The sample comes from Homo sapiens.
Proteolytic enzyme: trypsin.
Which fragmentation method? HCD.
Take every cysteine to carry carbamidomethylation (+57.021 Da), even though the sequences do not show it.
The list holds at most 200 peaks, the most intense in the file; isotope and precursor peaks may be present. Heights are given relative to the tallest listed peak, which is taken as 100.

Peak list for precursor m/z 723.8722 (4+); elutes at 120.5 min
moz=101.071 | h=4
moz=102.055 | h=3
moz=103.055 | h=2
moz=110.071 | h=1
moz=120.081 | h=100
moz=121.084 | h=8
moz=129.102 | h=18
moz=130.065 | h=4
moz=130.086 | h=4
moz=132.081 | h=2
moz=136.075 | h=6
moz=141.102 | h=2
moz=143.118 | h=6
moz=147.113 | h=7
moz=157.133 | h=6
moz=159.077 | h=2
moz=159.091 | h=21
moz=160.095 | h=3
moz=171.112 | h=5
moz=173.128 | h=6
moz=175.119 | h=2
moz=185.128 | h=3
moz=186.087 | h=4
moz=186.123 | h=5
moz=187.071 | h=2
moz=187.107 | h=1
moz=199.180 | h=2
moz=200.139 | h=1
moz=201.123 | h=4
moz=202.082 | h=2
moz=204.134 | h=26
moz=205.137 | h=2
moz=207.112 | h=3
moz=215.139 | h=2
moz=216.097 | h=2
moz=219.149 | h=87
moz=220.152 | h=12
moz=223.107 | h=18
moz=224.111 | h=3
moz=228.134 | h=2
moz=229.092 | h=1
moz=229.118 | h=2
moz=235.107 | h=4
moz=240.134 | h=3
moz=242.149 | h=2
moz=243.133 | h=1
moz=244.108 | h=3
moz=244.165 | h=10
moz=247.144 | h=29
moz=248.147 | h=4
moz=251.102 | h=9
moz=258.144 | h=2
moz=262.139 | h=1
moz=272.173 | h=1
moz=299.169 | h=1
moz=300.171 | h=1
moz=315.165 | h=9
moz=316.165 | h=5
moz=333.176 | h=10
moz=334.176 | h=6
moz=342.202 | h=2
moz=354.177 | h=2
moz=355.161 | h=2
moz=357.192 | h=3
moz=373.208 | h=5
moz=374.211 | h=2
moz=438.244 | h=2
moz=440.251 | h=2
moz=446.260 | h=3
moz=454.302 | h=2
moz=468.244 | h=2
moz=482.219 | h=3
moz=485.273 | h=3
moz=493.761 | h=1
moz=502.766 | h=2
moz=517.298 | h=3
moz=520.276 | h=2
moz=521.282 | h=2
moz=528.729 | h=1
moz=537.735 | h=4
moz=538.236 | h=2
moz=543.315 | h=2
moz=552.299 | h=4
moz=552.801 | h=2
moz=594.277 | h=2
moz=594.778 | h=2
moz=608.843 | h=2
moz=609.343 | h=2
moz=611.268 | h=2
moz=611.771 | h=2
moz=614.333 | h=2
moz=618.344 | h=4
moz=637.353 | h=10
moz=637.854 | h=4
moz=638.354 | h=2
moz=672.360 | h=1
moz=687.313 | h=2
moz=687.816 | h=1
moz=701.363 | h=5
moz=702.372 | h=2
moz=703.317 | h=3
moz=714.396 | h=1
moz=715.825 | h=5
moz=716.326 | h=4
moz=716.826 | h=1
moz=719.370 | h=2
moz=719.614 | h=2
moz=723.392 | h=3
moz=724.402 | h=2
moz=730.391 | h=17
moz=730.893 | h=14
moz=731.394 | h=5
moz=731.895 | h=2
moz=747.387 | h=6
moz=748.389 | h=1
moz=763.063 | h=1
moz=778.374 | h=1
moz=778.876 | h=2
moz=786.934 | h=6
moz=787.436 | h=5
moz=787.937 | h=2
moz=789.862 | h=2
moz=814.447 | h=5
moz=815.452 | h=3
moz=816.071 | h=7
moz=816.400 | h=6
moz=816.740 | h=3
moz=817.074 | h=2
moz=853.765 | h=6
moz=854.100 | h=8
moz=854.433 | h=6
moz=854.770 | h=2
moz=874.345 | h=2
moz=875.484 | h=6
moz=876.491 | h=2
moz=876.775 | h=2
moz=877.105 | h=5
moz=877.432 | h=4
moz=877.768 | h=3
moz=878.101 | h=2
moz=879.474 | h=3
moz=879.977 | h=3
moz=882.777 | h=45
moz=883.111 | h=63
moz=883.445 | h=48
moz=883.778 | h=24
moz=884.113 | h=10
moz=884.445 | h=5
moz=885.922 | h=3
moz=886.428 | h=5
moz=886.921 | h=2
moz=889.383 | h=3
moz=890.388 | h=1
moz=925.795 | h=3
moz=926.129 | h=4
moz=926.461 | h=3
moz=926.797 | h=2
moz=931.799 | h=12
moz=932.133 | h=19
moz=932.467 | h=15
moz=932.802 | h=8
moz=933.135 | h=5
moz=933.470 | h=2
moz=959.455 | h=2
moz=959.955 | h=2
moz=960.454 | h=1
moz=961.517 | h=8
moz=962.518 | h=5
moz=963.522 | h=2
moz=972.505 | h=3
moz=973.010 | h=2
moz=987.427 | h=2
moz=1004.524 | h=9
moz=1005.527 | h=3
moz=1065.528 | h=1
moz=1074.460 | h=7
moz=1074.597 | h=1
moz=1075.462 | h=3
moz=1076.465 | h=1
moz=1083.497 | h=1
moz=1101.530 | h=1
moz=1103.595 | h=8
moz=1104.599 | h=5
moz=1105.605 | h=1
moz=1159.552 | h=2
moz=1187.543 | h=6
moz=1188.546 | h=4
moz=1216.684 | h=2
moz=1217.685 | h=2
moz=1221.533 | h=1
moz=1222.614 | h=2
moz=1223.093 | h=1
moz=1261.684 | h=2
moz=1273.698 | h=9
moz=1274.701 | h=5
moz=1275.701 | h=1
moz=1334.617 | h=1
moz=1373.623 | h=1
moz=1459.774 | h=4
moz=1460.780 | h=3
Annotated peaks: y1 at 147.11, y2 at 204.13, y3 at 333.18, y4 at 446.26, y5 at 517.30, y6 at 618.34, y7 at 747.39, y8 at 875.48, y8++ at 438.24, y9 at 1004.52, y9++ at 502.77, y10 at 1103.60, y10++ at 552.30, y11 at 1216.68, y11++ at 608.84, y12 at 1273.70, y12++ at 637.35, y13 at 1459.77, y13++ at 730.39, y14++ at 786.93, y16++ at 879.47, y18++ at 972.51, y20++ at 1065.53, y22+++ at 816.07, y23+++ at 853.77, y24+++ at 882.78, y25+++ at 931.80, b2 at 247.14, y1-H2O at 129.10, y1-NH3 at 130.09, y2-H2O at 186.12, y2-NH3 at 187.11, y3-H2O at 315.17, y9-H2O++ at 493.76, b16-H2O++ at 886.43, a2 at 219.15, precursor-H2O++++ at 719.37, precursor-NH3++++ at 719.61, internal-GL-CO at 143.12, internal-AI-CO at 157.13, internal-GE-CO at 159.08, internal-GL at 171.11, internal-SI-CO at 173.13, internal-AI at 185.13, internal-GQ at 186.09, internal-GE at 187.07, internal-SI at 201.12, internal-FS-CO at 207.11, internal-IE-CO at 215.14, internal-VE at 229.12, internal-FS at 235.11, internal-EK-H2O at 240.13, internal-QI at 242.15, internal-IE at 243.13, internal-WG at 244.11, internal-EK at 258.14, internal-IW-CO at 272.17, internal-GQI at 299.17, internal-IW at 300.17, internal-LVE at 342.20, internal-IWG at 357.19, immonium Q at 101.07, immonium E at 102.06, immonium F at 120.08, immonium W at 159.09, immonium F M+1 at 121.08, immonium W M+1 at 160.10, y2 M+1 at 205.14, a2 M+1 at 220.15, b2 M+1 at 248.15, y10++ M+1 at 552.80, y11++ M+1 at 609.34, y12++ M+1 at 637.85, y12++ M+2 at 638.35, y13++ M+1 at 730.89, y13++ M+2 at 731.39, y13++ M+3 at 731.90, y7 M+1 at 748.39, y14++ M+1 at 787.44, y14++ M+2 at 787.94, y22+++ M+1 at 816.40, y22+++ M+2 at 816.74, y22+++ M+3 at 817.07, y23+++ M+1 at 854.10, y23+++ M+2 at 854.43, y23+++ M+3 at 854.77, y8 M+1 at 876.49, y16++ M+1 at 879.98, y24+++ M+1 at 883.11, y24+++ M+2 at 883.45, y24+++ M+3 at 883.78, y25+++ M+1 at 932.13, y25+++ M+2 at 932.47, y25+++ M+3 at 932.80, y18++ M+1 at 973.01, y9 M+1 at 1005.53, y10 M+1 at 1104.60, y10 M+2 at 1105.61, y11 M+1 at 1217.69, y12 M+1 at 1274.70, y12 M+2 at 1275.70, y13 M+1 at 1460.78
Shortlist: {"VFSICRGEGEGQIWGLVEKETAIEGK": "confident, 99%"}
Precursor mass error: +3.8 ppm; Bond coverage: 21 of 25; Precursor neutral mass: 2891.460 Da